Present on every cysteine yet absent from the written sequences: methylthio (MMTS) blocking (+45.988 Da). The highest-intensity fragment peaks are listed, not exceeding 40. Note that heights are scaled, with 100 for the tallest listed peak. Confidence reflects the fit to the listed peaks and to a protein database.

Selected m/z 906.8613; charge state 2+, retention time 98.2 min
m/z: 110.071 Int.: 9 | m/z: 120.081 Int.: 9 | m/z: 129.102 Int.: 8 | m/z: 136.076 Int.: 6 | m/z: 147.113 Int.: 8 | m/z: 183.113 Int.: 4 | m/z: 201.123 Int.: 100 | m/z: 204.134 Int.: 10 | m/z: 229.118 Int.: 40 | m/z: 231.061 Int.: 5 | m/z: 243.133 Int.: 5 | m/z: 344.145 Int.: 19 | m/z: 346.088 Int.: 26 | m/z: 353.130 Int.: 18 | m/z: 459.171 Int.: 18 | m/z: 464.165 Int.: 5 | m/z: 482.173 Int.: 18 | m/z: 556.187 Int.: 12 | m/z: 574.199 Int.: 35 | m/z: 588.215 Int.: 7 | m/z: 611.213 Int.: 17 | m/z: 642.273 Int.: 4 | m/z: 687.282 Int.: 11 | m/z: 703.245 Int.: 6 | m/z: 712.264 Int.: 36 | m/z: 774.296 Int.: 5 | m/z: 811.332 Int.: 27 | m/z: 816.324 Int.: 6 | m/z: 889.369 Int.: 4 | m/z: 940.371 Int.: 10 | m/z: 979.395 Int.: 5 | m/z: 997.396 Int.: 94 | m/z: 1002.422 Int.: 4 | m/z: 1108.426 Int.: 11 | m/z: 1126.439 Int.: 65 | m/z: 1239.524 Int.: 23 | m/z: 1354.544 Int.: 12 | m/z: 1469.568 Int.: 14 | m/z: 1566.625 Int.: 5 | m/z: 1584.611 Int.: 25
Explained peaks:
147.113 y_1+ +K
204.134 y_2+ +G
353.130 y_3+ +C
482.173 y_4+ +E
611.213 y_5+ +E
712.264 y_6+ +T
811.332 y_7+ +V
940.371 y_8+ +E
997.396 y_9+ +G
1126.439 y_10+ +E
1239.524 y_11+ +L
1354.544 y_12+ +D
1469.568 y_13+ +D
1584.611 y_14+ +D
229.118 b_2+ +DI
344.145 b_3+ +D
459.171 b_4+ +D
574.199 b_5+ +D
687.282 b_6+ +L
816.324 b_7+ +E
129.102 y_1-H2O+
464.165 y_4-H2O+
979.395 y_9-H2O+
1108.426 y_10-H2O+
556.187 b_5-H2O+
201.123 a_2+
231.061 internal DD
243.133 internal LE
346.088 internal DDD
First choice: DIDDDLEGEVTEECGK (confident)
Mods: only the fixed ones
Chemical formula: C71H113N17O34S2
Mass error: +0.2 ppm
Backbone bonds with an ion: 14 of 15
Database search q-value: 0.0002
Order not fixed by the main ion series: D1-I2

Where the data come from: The sample originates from Rattus norvegicus. The sample: strain: BXH6 recombinant inbred; material: liver; genotype: Tuft1 nonsense mutant. The proteins had been digested by trypsin. Acquisition: HCD on Orbitrap Exploris 480.